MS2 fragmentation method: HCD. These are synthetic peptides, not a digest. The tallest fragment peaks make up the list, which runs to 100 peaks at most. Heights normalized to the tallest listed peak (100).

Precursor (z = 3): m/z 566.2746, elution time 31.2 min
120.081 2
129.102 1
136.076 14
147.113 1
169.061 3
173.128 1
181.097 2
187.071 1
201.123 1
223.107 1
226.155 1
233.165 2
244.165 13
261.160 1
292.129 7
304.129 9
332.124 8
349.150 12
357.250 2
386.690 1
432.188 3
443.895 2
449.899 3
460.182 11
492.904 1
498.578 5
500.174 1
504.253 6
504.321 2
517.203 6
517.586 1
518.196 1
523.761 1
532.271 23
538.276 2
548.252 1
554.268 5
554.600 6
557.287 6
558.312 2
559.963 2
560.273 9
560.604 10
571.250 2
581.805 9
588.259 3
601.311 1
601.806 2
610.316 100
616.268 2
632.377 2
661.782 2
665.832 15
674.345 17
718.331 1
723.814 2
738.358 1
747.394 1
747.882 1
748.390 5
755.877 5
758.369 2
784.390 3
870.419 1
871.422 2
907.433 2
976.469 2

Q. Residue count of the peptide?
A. Residue count: 14.

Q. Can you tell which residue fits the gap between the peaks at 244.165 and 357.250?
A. Gap of 113.085 observed, consistent with residue mass 113.084 for leucine or isoleucine (L/I).

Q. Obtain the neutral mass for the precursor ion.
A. Using (m/z − 1.00728) × 3, the mass is 1695.802 Da.

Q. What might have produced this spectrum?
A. {"EGYQGVRC[+57.0215]DQFLPK": 0.99}

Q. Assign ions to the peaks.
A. 610.316 = y10^2, 532.271 = y8^2, 674.345 = y11^2, 665.832 = y11-17^2, 136.076 = imm Y, 244.165 = y2, 349.150 = int. GYQ, 460.182 = b4-18, 560.604 = prec-17^3, 560.273 = prec-18^3, 581.805 = y9^2, 332.124 = b3-18, 292.129 = int. YQ, 504.253 = y12^3, 517.203 = b5-18, 755.877 = y12^2, 784.390 = y13^2, 449.899 = y11^3, 169.061 = b2-18, 632.377 = y5, 661.782 = b11-18^2, 504.321 = y4, 616.268 = b6-18, 601.806 = y10-17^2, 120.081 = imm F, 357.250 = y3, 907.433 = y7, 233.165 = int. FL-28, 129.102 = y1-18, 187.071 = b2, 147.113 = y1, 226.155 = y2-18, 523.761 = y8-17^2, 386.690 = b7-18^2, 601.311 = y10-18^2, 261.160 = int. FL, 718.331 = b12-18^2